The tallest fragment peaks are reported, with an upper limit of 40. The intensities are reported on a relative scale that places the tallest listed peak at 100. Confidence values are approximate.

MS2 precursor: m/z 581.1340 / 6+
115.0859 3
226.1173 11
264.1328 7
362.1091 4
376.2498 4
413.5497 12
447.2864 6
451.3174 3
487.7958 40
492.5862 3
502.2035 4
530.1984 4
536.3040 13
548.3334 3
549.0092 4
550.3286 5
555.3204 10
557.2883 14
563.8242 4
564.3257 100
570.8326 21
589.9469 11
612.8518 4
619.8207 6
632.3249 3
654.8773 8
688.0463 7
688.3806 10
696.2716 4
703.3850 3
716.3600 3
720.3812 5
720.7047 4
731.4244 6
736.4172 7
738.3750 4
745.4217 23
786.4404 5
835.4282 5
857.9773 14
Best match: [+304.2071]-AATATRPPGPPPAPQPPS[+79.9663]PAPS[+79.9663]PPPRPALAR [probable]
Monoisotopic mass: 3480.7757 Da; Mass error: -4.4 ppm; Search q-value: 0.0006; Observed mass: 3480.760 Da; Residues the ladder does not order: A4-G9, P11-A13, P14-Q15, P16-A20, P21-S22, P23-R31
Marked peaks:
m/z 226.12: internal-PQ
m/z 362.11: internal-PPS[+79.9663]
m/z 376.25: b1
m/z 413.55: y11(3+)
m/z 447.29: b2
m/z 487.80: y9(2+)
m/z 530.20: internal-PPS[+79.9663]PA
m/z 548.33: b3
m/z 555.32: b9-H2O(2+)
m/z 564.33: b9(2+)
m/z 570.83: y11-H3PO4(2+)
m/z 589.95: y16(3+)
m/z 612.85: b10(2+)
m/z 619.82: y11(2+)
m/z 654.88: y13-H3PO4(2+)
m/z 736.42: b13-H2O(2+)
m/z 738.38: y14-H3PO4(2+)
m/z 745.42: b13(2+)
m/z 835.43: y16-H3PO4(2+)
m/z 857.98: b15(2+)

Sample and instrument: Sample details: fraction: 1. Peptides were produced with trypsin as the protease. Method used for fragmentation: HCD.